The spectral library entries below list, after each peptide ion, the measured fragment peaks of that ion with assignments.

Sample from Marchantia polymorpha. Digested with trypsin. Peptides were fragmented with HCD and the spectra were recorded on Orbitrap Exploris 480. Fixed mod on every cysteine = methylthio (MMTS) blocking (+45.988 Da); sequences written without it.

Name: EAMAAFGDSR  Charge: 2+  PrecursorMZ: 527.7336
120.081,98 F immonium
122.009,72
127.086,41
129.054,143
129.102,99
131.070,415
136.075,179
143.081,37 int. AA
143.118,46
149.081,324
155.081,172
158.092,49 y1-NH3
167.091,78
173.092,392 a2
175.090,167 int. AM-CO
175.119,103 y1
183.076,183 b2-H2O
187.096,56
191.117,48
201.087,553 b2
203.084,144 int. AM
205.107,138
223.117,155
226.118,43
238.118,47
241.128,51
245.124,55 y2-NH3
262.150,1000 y2
272.121,38
274.121,116 int. AMA
279.143,65
291.136,48 y5++
297.154,80
314.116,578 b3-H2O
315.164,38
320.123,36 int. FGD
332.127,114 b3
343.160,42
353.180,43
357.159,69
371.190,57
377.176,32 y3
385.153,234 b4-H2O
389.202,33
417.172,50 y4-NH3
434.199,316 y4
456.189,34 b5-H2O
486.241,33
514.235,116
544.283,113
564.240,57 y5-NH3
581.266,693 y5
635.277,40 y6-NH3
649.304,34
652.303,861 y6
665.284,44
693.279,110
723.340,896 y7
732.321,34
755.403,56
779.326,130
807.322,402
854.381,351 y8
925.422,38 y9
Match confidence: 0.99

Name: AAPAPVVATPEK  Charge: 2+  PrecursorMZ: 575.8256
129.065,48
129.102,140 y1-H2O
130.086,67 y1-NH3
141.102,572 int. AP-CO
143.081,159 b2
145.060,32
147.076,105
147.112,213 y1
157.060,41
169.097,557 int. AP
169.133,350 int. PV-CO
175.071,103
175.118,71
183.149,79
197.128,320 int. PV
211.144,35
214.082,103
218.149,169
227.102,78 int. PE
229.117,96
232.093,34
240.134,265 b3
258.145,32 y2-H2O
266.150,31 int. PAP
268.165,33 int. APV
274.103,34
276.155,40 y2
283.176,32 a4
296.196,131 int. PVV
311.171,44 b4
316.113,33
319.124,36
329.181,88
333.187,31
347.191,78
355.197,42 y3-H2O
358.160,113
365.218,53 int. PAPV
367.233,98 int. APVV
373.207,558 y3
417.222,132
420.744,771 y8++
429.197,34
450.270,68
456.266,38 y9++
460.239,100
462.218,44
464.284,33 int. PAPVV
468.280,126 int. PVVAT
474.255,174 y4
504.789,66 y10++
527.281,63 y5-H2O
545.292,201 y5
623.302,139
636.370,33
644.360,620 y6
736.385,55
743.427,220 y7
822.472,86 y8-H2O
833.438,282
840.480,1000 y8
911.518,221 y9
977.491,68
1008.571,160 y10
Match confidence: 0.99

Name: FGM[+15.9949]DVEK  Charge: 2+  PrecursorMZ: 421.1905
120.081,1000 F immonium
124.039,12
129.102,102 y1-H2O
130.086,57 y1-NH3
132.081,14
136.075,13
147.112,87 y1
159.091,11
175.119,18
177.102,64 a2
185.164,11
187.107,15 int. DV-CO
188.037,10
196.144,15
205.063,23 int. GM[+15.9949]
205.097,51 b2
215.102,11 int. DV
229.118,12 int. VE
240.133,16
256.092,22
258.144,66 y2-H2O
263.069,21 int. M[+15.9949]D
276.155,69 y2
289.162,11
315.658,15
320.091,52 int. GM[+15.9949]D
327.166,12
352.132,14 b3
355.160,15
362.137,17 int. M[+15.9949]DV
375.223,49 y3
391.164,29
404.189,13
419.158,16 int. GM[+15.9949]DV
467.159,16 b4
484.205,16
490.249,47 y4
573.286,42 y5-CH4SO
603.283,12
630.308,211 y6-CH4SO
637.285,39 y5
694.306,206 y6
Match confidence: 0.99

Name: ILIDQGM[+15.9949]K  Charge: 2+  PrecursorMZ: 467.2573
120.081,183
129.065,19
129.102,150 y1-H2O
130.086,60 y1-NH3
131.070,21
136.075,70
141.102,35
147.113,99 y1
158.081,28
159.076,34
169.097,36
175.119,76
185.164,31
189.069,22
191.118,85
199.180,1000 a2
200.103,24
201.123,22 int. ID-CO
221.103,31
227.175,358 b2
229.117,23 int. ID
230.150,25 y2-CH4SO
244.092,30 int. DQ
258.144,32
262.151,65
287.171,82 y3-CH4SO
294.148,62 y2
301.114,45 int. DQG
322.690,44
351.169,157 y3
397.220,31
398.202,105
409.219,27
410.160,22
414.198,42 int. IDQG
415.230,132 y4-CH4SO
448.148,24 int. DQGM[+15.9949]
461.217,49 y4-H2O
462.197,96 y4-NH3
462.236,21
476.281,33
479.227,167 y4
513.230,26
530.256,240 y5-CH4SO
547.318,44
561.233,21
590.325,30
594.254,305 y5
616.315,41
625.329,28
643.340,790 y6-CH4SO
645.374,30
661.363,39
669.403,20
689.329,20 y6-H2O
707.338,538 y6
720.359,19
733.391,22
756.424,313 y7-CH4SO
758.417,32
772.386,25
773.412,35
802.434,38
820.422,221 y7
Match confidence: 0.99

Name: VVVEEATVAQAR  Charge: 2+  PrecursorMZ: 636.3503
120.080,55
129.102,108
130.086,61
136.075,119
147.113,97
169.097,28
171.149,984 a2
173.128,32 int. TV-CO
175.119,168 y1
183.113,27 int. TV-H2O
199.144,998 b2
201.123,619 int. TV
207.112,66
229.118,556 int. VE
246.156,75 y2
253.190,39
259.092,74 int. EE
284.124,35
290.113,29
298.212,139 b3
312.118,27 int. EEA-H2O
315.202,52
328.186,112 int. VVE
330.128,39 int. EEA
357.188,29 y3-NH3
358.160,135 int. VEE
374.214,80 y3
383.192,35
395.156,29
413.167,34
427.255,59 b4
428.225,42 y4-NH3
429.197,52 int. VEEA
445.251,346 y4
457.229,70 int. VVEE
494.225,29
512.234,42
522.264,25
528.266,31
544.319,227 y5
560.277,77
611.301,43
645.367,542 y6
669.302,31
710.371,29 b7-H2O
716.404,661 y7
779.401,24
797.397,24
815.407,38
827.438,74
833.415,27
845.446,774 y8
862.442,32
897.416,39
926.442,25
944.453,26
956.477,122 y9-H2O
974.488,904 y9
989.539,32
990.541,35
1025.507,33
1055.547,54 y10-H2O
1073.556,1000 y10
1172.622,43 y11
Match confidence: 0.99